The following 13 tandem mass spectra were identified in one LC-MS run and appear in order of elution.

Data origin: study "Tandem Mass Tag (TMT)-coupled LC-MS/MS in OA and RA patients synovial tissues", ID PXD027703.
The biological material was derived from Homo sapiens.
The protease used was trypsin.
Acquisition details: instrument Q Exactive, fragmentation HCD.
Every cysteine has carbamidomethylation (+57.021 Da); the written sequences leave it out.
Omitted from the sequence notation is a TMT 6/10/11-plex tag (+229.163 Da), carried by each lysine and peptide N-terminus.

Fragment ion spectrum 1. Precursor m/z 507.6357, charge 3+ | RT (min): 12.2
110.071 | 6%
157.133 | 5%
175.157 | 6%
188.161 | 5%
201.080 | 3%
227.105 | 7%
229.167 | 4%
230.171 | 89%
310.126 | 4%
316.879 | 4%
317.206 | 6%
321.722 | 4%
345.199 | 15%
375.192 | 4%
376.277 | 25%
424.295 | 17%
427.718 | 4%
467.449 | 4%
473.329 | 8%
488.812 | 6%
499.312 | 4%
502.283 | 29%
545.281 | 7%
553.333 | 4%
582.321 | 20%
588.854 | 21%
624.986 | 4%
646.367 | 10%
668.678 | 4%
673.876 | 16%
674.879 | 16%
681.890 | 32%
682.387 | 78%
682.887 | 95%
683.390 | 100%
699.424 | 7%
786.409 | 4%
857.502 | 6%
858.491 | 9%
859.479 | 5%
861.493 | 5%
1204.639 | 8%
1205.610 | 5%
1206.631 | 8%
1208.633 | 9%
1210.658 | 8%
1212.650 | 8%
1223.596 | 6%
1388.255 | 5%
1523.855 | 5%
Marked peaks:
- 376.28: y1 +K
- 424.30: y3^2+ +NK
- 488.81: y4^2+ +E
- 553.33: y5^2+ +E
- 588.85: y6^2+ +A
- 345.20: b1 +D
- 545.28: b3 +AE
- 317.21: a1
- 230.17: intact tag
Best candidate: DAEENKK, 0.90

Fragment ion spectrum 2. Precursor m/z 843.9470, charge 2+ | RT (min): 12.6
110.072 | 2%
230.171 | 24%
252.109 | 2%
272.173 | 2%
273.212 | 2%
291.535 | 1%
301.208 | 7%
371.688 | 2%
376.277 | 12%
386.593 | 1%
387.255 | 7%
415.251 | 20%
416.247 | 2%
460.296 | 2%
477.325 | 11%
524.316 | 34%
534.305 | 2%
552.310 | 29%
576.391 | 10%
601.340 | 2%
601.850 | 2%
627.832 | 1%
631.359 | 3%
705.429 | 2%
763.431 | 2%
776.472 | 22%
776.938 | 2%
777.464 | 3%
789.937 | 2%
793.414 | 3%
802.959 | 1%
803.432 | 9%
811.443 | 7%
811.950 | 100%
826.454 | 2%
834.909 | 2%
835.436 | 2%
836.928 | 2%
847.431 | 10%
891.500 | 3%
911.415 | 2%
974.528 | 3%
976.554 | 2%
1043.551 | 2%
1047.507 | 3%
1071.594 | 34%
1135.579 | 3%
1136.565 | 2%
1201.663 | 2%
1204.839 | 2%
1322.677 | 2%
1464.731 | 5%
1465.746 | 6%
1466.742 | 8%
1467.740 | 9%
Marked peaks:
- 376.28: y1 +K
- 477.33: y2 +T
- 576.39: y3 +V
- 705.43: y4 +E
- 776.47: y5 +A
- 891.50: y6 +D
- 1135.58: y8 +PM[Oxidation]
- 301.21: b1 +A
- 415.25: b2 +N
- 552.31: b3 +H
- 460.30: y2-NH3
- 1071.59: y8-CH4SO
- 534.31: b3-H2O
- 631.36: b4-H2O
- 847.43: b6-CH4SO
- 1047.51: b8-CH4SO
- 273.21: a1
- 387.26: a2
- 524.32: a3
- 811.95: prec-CH4SO^2+
- 835.44: prec-NH3^2+
- 252.11: internal-NH
- 110.07: H immonium
- 230.17: intact tag
Best candidate: ANHPM[Oxidation]DAEVTK, 0.99

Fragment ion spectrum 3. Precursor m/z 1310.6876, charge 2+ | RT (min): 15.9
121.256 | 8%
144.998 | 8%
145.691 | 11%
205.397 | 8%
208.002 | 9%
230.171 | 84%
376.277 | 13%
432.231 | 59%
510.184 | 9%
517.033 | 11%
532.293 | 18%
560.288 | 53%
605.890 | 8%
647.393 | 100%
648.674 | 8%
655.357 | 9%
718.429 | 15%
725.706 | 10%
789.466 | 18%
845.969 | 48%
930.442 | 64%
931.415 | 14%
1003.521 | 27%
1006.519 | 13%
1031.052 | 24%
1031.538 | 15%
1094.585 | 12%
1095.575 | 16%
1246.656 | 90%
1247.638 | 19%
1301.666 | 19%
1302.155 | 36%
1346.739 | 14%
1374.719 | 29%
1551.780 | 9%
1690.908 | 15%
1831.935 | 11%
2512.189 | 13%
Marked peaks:
- 376.28: y1 +K
- 647.39: y4 +PSS
- 718.43: y5 +A
- 789.47: y6 +A
- 1246.66: y11
- 1690.91: y13 +SK
- 845.97: y13^2+
- 1031.05: y17^2+
- 432.23: b2 +SD
- 560.29: b4 +GA
- 930.44: b8
- 1374.72: b10 +SK
- 1831.94: b15
- 532.29: a4
- 1346.74: a10
- 1301.67: prec-H2O^2+
- 1302.16: prec-NH3^2+
- 230.17: intact tag
Best candidate: SDGAPASDSKPGSSEAAPSSK, 0.90

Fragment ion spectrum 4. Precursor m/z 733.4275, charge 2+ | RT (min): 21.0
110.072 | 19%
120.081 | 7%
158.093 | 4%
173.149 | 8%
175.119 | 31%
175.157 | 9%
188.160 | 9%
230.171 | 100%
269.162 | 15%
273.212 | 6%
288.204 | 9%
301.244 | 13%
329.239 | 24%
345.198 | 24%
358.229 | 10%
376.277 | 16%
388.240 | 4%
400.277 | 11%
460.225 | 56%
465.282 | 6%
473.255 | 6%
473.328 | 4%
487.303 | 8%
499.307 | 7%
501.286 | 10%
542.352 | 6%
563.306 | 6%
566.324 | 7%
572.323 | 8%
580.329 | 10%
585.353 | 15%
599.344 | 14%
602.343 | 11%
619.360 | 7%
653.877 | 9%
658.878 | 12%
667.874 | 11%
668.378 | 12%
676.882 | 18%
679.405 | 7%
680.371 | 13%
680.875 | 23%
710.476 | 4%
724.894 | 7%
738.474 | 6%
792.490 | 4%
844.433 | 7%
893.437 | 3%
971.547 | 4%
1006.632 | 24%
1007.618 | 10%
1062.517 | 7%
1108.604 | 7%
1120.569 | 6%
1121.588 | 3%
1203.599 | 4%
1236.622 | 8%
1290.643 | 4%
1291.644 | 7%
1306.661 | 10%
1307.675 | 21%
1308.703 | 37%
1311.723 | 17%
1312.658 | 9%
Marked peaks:
- 175.12: y1 +R
- 288.20: y2 +L
- 971.55: y8
- 1108.60: y9 +H
- 358.23: b1 +Q
- 566.32: b3 +HA
- 679.41: b4 +L
- 792.49: b5 +L
- 158.09: y1-NH3
- 388.24: b5-NH3^2+
- 724.89: prec-NH3^2+
- 110.07: H immonium
- 230.17: intact tag
Best candidate: QHALLQEELR, 0.90
Probably co-isolated: DQVANSAFVER, 2+, precursor 732.89. Ions: b2 473.26, b3 572.32, b6 844.43, y10 1120.57, b10 1290.64

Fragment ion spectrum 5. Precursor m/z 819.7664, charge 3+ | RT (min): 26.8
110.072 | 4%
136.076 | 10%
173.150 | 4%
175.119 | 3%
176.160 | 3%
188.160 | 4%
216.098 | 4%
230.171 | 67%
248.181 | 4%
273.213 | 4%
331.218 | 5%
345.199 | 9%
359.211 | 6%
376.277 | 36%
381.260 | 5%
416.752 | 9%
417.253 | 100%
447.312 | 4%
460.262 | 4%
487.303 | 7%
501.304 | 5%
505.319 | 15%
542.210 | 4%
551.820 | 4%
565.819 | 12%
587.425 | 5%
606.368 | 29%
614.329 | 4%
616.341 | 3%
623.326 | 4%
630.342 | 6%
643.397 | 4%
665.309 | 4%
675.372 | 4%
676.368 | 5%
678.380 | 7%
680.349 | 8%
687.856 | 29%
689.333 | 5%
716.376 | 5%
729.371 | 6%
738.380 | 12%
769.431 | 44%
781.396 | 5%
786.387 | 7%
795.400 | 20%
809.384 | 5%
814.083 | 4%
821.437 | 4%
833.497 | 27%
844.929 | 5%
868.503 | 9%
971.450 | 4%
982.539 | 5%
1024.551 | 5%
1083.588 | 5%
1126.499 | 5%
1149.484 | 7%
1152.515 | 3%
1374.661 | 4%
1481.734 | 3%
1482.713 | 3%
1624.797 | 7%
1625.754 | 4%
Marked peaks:
- 376.28: y1 +K
- 505.32: y2 +E
- 606.37: y3 +T
- 769.43: y4 +Y
- 868.50: y5 +V
- 982.54: y6 +N
- 1083.59: y7 +T
- 1624.80: y12
- 587.43: b1 +K
- 833.50: b3 +MD
- 417.25: b3^2+
- 501.30: b5^2+ +PA
- 565.82: b6^2+ +E
- 630.34: b7^2+ +E
- 687.86: b8^2+ +D
- 738.38: b9^2+ +T
- 795.40: b10^2+ +N
- 844.93: b11^2+ +V
- 487.30: y2-H2O
- 729.37: b9-H2O^2+
- 786.39: b10-H2O^2+
- 814.08: prec-NH3^3+
- 216.10: internal-TN
- 542.21: internal-PAEED
- 136.08: Y immonium
- 230.17: intact tag
Best candidate: KMDPAEEDTNVYTEK, 0.99

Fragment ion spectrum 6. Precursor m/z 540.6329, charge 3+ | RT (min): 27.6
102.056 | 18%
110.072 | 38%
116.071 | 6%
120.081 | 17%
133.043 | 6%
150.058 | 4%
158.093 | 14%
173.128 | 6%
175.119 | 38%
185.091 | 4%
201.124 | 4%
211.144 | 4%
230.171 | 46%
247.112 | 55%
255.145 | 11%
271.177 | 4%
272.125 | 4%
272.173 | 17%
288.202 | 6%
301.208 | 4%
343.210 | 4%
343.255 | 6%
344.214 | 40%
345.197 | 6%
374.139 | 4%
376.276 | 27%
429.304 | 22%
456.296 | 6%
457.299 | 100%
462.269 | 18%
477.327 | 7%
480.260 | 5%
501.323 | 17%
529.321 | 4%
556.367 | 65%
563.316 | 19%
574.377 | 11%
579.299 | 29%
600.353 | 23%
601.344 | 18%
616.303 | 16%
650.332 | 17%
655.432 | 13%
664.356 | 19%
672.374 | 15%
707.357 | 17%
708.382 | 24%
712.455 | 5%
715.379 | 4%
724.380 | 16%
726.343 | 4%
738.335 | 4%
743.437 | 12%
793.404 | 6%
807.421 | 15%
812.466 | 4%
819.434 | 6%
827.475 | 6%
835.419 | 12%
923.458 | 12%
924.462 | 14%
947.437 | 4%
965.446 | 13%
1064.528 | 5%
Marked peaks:
- 175.12: y1 +R
- 288.20: y2 +L
- 462.27: y4 +SS
- 563.32: y5 +T
- 664.36: y6 +T
- 793.40: y7 +E
- 965.45: y9 +GD
- 1064.53: y10 +V
- 344.21: b1 +N
- 457.30: b2 +L
- 556.37: b3 +V
- 655.43: b4 +V
- 712.46: b5 +G
- 827.48: b6 +D
- 158.09: y1-NH3
- 271.18: y2-NH3
- 947.44: y9-H2O
- 429.30: a2
- 272.13: internal-VGD
- 102.06: E immonium
- 230.17: intact tag
Best candidate: NLVVGDETTSSLR, 0.99

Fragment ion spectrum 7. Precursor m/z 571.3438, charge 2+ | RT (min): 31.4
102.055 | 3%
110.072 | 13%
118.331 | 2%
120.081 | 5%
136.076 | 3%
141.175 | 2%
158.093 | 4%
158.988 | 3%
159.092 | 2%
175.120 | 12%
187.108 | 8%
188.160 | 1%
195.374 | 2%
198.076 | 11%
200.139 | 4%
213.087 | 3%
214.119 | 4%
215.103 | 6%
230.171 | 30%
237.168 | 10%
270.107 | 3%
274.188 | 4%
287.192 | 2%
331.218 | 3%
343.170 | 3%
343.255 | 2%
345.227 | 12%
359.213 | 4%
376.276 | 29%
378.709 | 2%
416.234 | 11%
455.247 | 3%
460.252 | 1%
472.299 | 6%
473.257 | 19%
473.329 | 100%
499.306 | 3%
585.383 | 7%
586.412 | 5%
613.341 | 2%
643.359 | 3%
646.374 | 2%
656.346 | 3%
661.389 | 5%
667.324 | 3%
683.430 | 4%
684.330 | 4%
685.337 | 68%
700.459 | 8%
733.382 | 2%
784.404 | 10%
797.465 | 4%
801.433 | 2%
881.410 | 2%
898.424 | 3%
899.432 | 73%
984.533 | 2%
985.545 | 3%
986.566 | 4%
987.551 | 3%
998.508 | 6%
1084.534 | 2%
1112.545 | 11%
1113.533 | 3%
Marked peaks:
- 175.12: y1 +R
- 345.23: y3 +LG
- 460.25: y4 +D
- 343.26: b1 +I
- 472.30: b2 +E
- 585.38: b3 +L
- 797.47: b5 +PD
- 158.09: y1-NH3
- 102.06: E immonium
- 230.17: intact tag
Best candidate: IELPDLGR, 0.90

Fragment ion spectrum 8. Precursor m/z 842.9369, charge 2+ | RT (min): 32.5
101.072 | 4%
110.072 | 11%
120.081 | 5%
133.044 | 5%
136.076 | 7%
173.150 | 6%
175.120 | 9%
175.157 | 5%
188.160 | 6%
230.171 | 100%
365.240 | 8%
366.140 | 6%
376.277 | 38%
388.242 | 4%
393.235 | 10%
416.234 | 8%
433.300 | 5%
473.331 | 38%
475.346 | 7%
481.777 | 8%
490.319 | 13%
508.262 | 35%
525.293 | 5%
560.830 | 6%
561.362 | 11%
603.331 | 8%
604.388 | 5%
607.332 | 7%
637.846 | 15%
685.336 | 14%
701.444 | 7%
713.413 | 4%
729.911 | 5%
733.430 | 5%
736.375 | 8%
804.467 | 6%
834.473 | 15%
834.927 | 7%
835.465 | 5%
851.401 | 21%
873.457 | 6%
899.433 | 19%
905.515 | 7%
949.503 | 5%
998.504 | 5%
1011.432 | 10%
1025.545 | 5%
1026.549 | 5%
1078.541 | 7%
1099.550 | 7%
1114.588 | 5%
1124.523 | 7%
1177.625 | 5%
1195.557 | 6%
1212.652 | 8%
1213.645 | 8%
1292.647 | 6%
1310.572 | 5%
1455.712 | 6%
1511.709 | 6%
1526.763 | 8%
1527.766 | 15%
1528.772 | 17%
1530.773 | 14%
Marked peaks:
- 376.28: y1 +K
- 1078.54: y8
- 1177.63: y9 +V
- 1292.65: y10 +D
- 393.24: b1 +Y
- 508.26: b2 +D
- 607.33: b3 +V
- 603.33: y3-NH3
- 365.24: a1
- 101.07: Q immonium
- 136.08: Y immonium
- 230.17: intact tag
Best candidate: YDVAAMGQDEK, 0.90

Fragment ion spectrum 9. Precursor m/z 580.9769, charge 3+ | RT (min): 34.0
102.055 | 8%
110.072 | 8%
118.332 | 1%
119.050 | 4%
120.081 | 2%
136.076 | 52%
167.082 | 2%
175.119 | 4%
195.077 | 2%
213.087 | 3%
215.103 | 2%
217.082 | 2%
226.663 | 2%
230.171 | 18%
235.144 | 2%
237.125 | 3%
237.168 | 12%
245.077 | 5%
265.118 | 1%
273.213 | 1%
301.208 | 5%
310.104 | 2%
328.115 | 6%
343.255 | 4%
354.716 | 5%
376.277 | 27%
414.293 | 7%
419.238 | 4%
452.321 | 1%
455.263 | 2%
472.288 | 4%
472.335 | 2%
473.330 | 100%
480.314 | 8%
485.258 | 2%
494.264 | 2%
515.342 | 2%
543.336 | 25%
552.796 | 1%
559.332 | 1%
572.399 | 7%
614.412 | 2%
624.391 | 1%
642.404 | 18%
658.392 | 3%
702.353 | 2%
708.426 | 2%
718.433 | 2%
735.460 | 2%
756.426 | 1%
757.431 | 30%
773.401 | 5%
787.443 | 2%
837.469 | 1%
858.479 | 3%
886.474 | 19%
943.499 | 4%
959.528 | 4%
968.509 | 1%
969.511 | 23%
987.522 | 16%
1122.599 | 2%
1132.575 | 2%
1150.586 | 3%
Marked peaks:
- 175.12: y1 +R
- 472.29: y4 +PTV
- 658.39: y6 +SV
- 343.26: b1 +L
- 480.31: b2 +H
- 708.43: b4 +ID
- 354.72: b4^2+
- 837.47: b5 +E
- 419.24: b5^2+
- 968.51: b6 +M
- 455.26: y4-NH3
- 452.32: a2
- 102.06: E immonium
- 110.07: H immonium
- 230.17: intact tag
Best candidate: LHIDEMDSVPTVR, 0.90

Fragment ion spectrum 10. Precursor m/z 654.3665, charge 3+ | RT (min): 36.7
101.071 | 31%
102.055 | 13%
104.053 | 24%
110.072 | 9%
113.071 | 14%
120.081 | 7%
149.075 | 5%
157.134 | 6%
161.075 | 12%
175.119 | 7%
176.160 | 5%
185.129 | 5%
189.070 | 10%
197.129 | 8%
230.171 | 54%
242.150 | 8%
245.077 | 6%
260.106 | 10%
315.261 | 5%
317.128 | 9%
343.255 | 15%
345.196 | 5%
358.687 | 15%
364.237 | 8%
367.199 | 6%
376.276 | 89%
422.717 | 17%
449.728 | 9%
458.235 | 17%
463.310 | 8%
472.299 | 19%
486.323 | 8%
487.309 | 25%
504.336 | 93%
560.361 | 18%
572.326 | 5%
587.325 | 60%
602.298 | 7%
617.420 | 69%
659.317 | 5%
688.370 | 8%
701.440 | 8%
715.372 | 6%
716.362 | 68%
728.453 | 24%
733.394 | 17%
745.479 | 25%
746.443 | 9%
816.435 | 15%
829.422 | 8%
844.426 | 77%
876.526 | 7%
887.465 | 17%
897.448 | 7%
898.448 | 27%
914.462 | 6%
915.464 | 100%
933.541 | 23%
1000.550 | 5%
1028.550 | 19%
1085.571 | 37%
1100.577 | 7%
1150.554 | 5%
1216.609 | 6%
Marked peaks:
- 376.28: y1 +K
- 504.34: y2 +Q
- 617.42: y3 +L
- 745.48: y4 +Q
- 876.53: y5 +M
- 933.54: y6 +G
- 343.26: b1 +I
- 472.30: b2 +E
- 587.33: b3 +D
- 716.36: b4 +E
- 844.43: b5 +Q
- 915.46: b6 +A
- 1028.55: b7 +L
- 1085.57: b8 +G
- 1216.61: b9 +M
- 486.32: y2-H2O
- 487.31: y2-NH3
- 728.45: y4-NH3
- 897.45: b6-H2O
- 315.26: a1
- 688.37: a4
- 816.44: a5
- 887.47: a6
- 1000.55: a7
- 157.13: internal-AL-CO
- 161.08: internal-GM-CO
- 185.13: internal-AL
- 189.07: internal-GM
- 242.15: internal-QL
- 245.08: internal-ED
- 260.11: internal-MQ
- 317.13: internal-GMQ
- 101.07: Q immonium
- 102.06: E immonium
- 104.05: M immonium
- 230.17: intact tag
Best candidate: IEDEQALGMQLQK, 0.99

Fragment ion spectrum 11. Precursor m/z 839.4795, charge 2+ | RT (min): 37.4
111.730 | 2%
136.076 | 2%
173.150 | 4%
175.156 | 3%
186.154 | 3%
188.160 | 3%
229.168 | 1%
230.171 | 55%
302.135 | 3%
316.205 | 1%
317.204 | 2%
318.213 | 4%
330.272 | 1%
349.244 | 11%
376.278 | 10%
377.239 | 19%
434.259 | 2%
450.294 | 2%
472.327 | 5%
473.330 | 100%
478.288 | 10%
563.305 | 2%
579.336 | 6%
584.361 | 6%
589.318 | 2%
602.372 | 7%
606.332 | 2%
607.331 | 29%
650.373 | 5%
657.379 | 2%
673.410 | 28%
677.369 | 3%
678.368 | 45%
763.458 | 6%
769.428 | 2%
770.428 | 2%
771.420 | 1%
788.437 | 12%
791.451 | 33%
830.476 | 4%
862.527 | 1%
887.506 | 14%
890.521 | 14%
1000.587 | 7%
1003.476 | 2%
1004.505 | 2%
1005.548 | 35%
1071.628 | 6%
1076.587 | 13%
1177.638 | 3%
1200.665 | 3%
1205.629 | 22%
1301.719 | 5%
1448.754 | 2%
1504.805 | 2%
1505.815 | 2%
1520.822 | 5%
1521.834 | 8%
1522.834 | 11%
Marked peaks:
- 376.28: y1 +K
- 473.33: y2 +P
- 602.37: y3 +E
- 673.41: y4 +A
- 788.44: y5 +D
- 887.51: y6 +V
- 1000.59: y7 +I
- 1071.63: y8 +A
- 1200.67: y9 +E
- 1301.72: y10 +T
- 377.24: b1 +F
- 478.29: b2 +T
- 607.33: b3 +E
- 678.37: b4 +A
- 791.45: b5 +I
- 890.52: b6 +V
- 1005.55: b7 +D
- 1076.59: b8 +A
- 1205.63: b9 +E
- 584.36: y3-H2O
- 770.43: y5-H2O
- 589.32: b3-H2O
- 349.24: a1
- 450.29: a2
- 579.34: a3
- 650.37: a4
- 763.46: a5
- 862.53: a6
- 1177.64: a9
- 830.48: prec-H2O^2+
- 302.14: internal-TEA
- 230.17: intact tag
Best candidate: FTEAIVDAEPK, 0.99

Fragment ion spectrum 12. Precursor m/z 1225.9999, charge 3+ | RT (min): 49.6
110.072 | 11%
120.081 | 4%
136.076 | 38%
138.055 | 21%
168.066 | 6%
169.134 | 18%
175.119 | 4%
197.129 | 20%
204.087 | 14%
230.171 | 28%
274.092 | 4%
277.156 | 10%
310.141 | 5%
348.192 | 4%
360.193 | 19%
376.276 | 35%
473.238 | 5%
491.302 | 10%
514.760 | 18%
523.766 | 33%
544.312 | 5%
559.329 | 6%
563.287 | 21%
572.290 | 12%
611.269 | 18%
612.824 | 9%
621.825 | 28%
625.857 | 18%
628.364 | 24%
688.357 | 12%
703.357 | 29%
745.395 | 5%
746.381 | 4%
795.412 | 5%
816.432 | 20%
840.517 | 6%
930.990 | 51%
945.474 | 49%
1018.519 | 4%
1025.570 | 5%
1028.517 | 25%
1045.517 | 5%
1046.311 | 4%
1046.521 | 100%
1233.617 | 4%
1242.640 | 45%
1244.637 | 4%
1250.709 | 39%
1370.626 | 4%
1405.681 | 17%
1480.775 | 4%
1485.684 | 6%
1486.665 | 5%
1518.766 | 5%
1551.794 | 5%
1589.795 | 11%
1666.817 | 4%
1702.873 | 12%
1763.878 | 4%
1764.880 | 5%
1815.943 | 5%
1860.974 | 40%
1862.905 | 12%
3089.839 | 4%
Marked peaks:
- 376.28: y1 +K
- 491.30: y2 +D
- 628.36: y3 +H
- 840.52: y5 +LV
- 1250.71: y9
- 625.86: y9^2+
- 1860.97: y15
- 930.99: y15^2+
- 559.33: b3 +TVE
- 745.40: b5 +EG
- 816.43: b6 +A
- 945.47: b7 +E
- 1046.52: b8 +T
- 1242.64: b10 +PV
- 1028.52: b8-H2O
- 169.13: internal-PV-CO
- 197.13: internal-PV
- 277.16: internal-YL
- 310.14: internal-PPD
- 348.19: internal-YLA
- 360.19: internal-PVY
- 544.31: internal-PVYLA
- 611.27: internal-PPDATE
- 110.07: H immonium
- 136.08: Y immonium
- 230.17: intact tag
Best candidate: TVEEGAETPVYLALLPPDATEPQGQLVHDK, 0.90

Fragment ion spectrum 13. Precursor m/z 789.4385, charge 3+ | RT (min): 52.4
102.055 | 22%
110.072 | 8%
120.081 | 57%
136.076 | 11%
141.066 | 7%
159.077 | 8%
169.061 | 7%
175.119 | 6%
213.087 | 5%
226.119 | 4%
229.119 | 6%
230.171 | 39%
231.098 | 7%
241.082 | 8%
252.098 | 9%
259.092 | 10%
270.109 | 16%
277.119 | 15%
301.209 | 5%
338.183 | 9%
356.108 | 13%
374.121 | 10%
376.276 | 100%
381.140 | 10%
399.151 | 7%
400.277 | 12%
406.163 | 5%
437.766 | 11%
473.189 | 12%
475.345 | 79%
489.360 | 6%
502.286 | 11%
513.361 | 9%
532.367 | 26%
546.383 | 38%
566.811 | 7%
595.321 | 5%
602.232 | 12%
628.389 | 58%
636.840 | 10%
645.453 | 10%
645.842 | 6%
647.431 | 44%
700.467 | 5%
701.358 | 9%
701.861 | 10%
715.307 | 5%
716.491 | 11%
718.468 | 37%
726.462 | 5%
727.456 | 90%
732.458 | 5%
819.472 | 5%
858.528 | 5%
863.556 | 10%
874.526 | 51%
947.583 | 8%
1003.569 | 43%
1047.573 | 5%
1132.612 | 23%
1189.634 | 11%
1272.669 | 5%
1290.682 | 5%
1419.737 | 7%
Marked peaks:
- 376.28: y1 +K
- 475.35: y2 +V
- 546.38: y3 +A
- 647.43: y4 +T
- 718.47: y5 +A
- 947.58: y8 +ASA
- 301.21: b1 +A
- 400.28: b2 +V
- 513.36: b3 +L
- 628.39: b4 +D
- 727.46: b5 +V
- 874.53: b6 +F
- 1003.57: b7 +E
- 1132.61: b8 +E
- 1189.63: b9 +G
- 1290.68: b10 +T
- 1419.74: b11 +E
- 858.53: y7-H2O
- 1272.67: b10-H2O
- 141.07: internal-GT-H2O
- 159.08: internal-GT
- 213.09: internal-TE-H2O
- 229.12: internal-LD
- 231.10: internal-TE
- 241.08: internal-EE-H2O
- 259.09: internal-EE
- 277.12: internal-FE
- 406.16: internal-FEE
- 102.06: E immonium
- 120.08: F immonium
- 230.17: intact tag
Best candidate: AVLDVFEEGTEASAATAVK, 0.99